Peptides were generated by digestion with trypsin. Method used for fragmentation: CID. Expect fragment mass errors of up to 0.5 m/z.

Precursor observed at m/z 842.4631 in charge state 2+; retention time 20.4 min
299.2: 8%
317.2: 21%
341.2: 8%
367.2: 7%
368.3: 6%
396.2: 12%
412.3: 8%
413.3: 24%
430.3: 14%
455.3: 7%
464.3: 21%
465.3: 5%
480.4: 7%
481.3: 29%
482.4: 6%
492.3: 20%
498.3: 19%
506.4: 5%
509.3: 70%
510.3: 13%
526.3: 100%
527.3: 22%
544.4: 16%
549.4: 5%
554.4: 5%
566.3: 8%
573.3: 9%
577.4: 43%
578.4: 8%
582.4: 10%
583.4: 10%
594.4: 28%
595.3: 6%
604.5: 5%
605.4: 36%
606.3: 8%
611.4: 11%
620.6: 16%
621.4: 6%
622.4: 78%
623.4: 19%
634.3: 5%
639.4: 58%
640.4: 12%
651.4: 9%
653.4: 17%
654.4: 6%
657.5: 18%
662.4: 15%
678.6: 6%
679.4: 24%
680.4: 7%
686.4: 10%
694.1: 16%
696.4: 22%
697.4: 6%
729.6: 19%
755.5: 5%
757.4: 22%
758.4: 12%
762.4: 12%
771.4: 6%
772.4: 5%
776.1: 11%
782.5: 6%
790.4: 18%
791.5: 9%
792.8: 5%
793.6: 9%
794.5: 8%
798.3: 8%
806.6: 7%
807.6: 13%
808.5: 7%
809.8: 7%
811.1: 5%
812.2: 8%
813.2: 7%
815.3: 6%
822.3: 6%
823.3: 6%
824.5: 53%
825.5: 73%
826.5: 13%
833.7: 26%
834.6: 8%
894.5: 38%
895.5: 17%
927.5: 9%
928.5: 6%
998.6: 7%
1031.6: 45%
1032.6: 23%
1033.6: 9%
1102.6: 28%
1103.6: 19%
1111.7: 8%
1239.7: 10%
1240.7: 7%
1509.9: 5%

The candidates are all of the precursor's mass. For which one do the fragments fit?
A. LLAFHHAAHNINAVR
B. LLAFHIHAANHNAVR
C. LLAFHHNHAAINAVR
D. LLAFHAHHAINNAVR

D
Ion matches (b and y): 14 for A, 9 for B, 9 for C and 19 for D.

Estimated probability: 0.99
Labelled peaks: 554.4 -> a5, 573.3 -> y5, 582.4 -> b5, 620.6 -> y11++, 653.4 -> b6, 654.4 -> b6 13C, 686.4 -> y6, 694.1 -> y12++, 729.6 -> y13++, 757.4 -> y7, 758.4 -> y7 13C, 790.4 -> b7, 791.5 -> b7 13C, 833.7 -> precursor-H2O++, 894.5 -> y8, 895.5 -> y8 13C, 927.5 -> b8, 928.5 -> b8 13C, 998.6 -> b9, 1031.6 -> y9, 1032.6 -> y9 13C, 1102.6 -> y10, 1103.6 -> y10 13C, 1111.7 -> b10, 1239.7 -> y11, 1240.7 -> y11 13C, 1509.9 -> b14